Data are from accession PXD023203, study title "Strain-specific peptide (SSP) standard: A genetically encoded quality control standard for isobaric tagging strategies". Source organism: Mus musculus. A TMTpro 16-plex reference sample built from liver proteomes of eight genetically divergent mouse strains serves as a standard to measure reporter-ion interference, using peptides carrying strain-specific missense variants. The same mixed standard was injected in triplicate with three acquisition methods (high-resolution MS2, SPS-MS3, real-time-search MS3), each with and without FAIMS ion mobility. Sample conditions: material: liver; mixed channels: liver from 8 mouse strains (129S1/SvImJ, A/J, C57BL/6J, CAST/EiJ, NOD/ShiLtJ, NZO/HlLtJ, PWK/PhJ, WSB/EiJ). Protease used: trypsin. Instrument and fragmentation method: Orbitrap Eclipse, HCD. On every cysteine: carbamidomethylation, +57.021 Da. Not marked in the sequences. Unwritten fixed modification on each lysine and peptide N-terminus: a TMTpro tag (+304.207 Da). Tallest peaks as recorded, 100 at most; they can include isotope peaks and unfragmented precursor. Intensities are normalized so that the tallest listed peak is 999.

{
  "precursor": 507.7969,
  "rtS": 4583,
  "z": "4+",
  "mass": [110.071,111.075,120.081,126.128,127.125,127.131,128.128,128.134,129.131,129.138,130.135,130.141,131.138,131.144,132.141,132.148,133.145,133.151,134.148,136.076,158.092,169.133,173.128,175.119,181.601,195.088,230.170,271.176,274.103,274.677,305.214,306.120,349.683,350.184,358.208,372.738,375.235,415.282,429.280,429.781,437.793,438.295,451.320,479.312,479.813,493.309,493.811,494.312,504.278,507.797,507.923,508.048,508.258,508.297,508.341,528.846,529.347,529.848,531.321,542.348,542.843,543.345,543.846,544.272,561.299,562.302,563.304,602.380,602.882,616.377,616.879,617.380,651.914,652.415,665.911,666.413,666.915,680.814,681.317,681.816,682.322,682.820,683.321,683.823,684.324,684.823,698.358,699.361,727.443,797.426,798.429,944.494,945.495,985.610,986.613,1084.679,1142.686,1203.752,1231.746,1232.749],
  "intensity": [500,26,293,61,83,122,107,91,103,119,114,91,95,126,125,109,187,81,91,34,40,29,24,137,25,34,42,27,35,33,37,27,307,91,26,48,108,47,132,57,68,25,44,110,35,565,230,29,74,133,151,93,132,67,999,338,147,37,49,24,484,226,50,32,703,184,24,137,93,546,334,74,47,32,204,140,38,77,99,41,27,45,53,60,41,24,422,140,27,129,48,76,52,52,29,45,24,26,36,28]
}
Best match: SRPVLQVFVHGESLR
Conf.: confident, 99%
Other contenders: nothing close
Modified residues: only the fixed ones; Molecular formula: C85[13C]7H151N25[15N]2O24; Calculated monoisotopic mass: 2027.1601 Da; Intensity explained: 74%; Cleavages seen: 11 of 14; Protein match: Long-chain-fatty-acid--CoA ligase 5 (Acsl5, Q8JZR0); Location: 565-579; Observed mass: 2027.158 Da; Residues the ladder does not order: S1-R2, P3-V4, S13-L14
Fragment assignments: 110.071 = immonium H | 111.075 = immonium H isotope | 120.081 = immonium F | 126.128 = reporter | 127.125 = reporter | 127.131 = reporter | 128.128 = reporter | 128.134 = reporter | 129.131 = reporter | 129.138 = reporter | 130.135 = reporter | 130.141 = reporter | 131.138 = reporter | 131.144 = reporter | 132.141 = reporter | 132.148 = reporter | 133.145 = reporter | 133.151 = reporter | 134.148 = reporter | 158.092 = y1-NH3 | 175.119 = y1 | 195.088 = internal HG | 271.176 = y2-NH3 | 274.103 = internal GES | 274.677 = b2^2 | 305.214 = cleaved tag | 349.683 = y6^2 | 350.184 = y6^2 isotope | 358.208 = y3-NH3 | 372.738 = b4^2 | 375.235 = y3 | 429.280 = b5^2 | 429.781 = b5^2 isotope | 493.309 = b6^2 | 493.811 = b6^2 isotope | 494.312 = b6^2 2nd isotope | 504.278 = y4 | 507.797 = p^4 | 508.048 = p^4 isotope | 508.297 = p^4 2nd isotope | 531.321 = b2-NH3 | 542.843 = b7^2 | 543.345 = b7^2 isotope | 543.846 = b7^2 2nd isotope | 544.272 = y5-NH3 | 561.299 = y5 | 562.302 = y5 isotope | 563.304 = y5 2nd isotope | 616.377 = b8^2 | 616.879 = b8^2 isotope | 617.380 = b8^2 2nd isotope | 665.911 = b9^2 | 666.413 = b9^2 isotope | 666.915 = b9^2 2nd isotope | 698.358 = y6 | 699.361 = y6 isotope | 727.443 = b4-NH3 | 797.426 = y7 | 798.429 = y7 isotope | 944.494 = y8 | 945.495 = y8 isotope | 985.610 = b6 | 986.613 = b6 isotope | 1084.679 = b7 | 1203.752 = a8 | 1231.746 = b8 | 1232.749 = b8 isotope